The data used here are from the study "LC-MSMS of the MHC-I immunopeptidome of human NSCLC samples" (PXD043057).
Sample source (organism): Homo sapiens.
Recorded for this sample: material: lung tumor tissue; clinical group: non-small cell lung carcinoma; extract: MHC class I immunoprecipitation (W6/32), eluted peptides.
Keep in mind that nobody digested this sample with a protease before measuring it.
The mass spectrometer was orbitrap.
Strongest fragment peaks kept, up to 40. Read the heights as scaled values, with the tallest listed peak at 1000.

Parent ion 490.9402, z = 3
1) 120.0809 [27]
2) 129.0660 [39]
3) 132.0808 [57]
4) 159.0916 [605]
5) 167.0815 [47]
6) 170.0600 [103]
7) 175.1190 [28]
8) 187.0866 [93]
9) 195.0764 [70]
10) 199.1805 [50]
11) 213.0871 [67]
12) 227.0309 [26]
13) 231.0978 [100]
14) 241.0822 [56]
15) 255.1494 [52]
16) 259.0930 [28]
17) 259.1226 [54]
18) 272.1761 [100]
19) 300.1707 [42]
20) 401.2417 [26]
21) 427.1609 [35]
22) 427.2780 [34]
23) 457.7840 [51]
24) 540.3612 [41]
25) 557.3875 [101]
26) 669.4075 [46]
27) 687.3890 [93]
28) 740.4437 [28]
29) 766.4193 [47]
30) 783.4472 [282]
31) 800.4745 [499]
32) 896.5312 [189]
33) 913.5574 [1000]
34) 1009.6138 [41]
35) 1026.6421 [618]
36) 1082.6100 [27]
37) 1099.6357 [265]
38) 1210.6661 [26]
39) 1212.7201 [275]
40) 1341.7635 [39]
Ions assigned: 913.5574 is y7, 1026.6421 is y8, 159.0916 is W immonium, 800.4745 is y6, 783.4472 is y6-NH3, 1212.7201 is y9, 896.5312 is y7-NH3, 557.3875 is y4, 272.1761 is internal WL-CO, 231.0978 is a2, 241.0822 is b2-H2O, 669.4075 is y5-NH3, 300.1707 is internal WL, 540.3612 is y4-NH3, 1009.6138 is y8-NH3, 1341.7635 is y10, 427.1609 is b3-H2O, 427.2780 is y3-NH3, 259.0930 is b2
Match: EEWLLNEIRRL
Assignment confidence: 99%
Alternatives: none found
Modified residues: none
Elemental formula: C66H107N19O19
Explained intensity: 76%
Bond coverage: 6 of 10
Order not shown by the fragments: N6-E7, I8-L11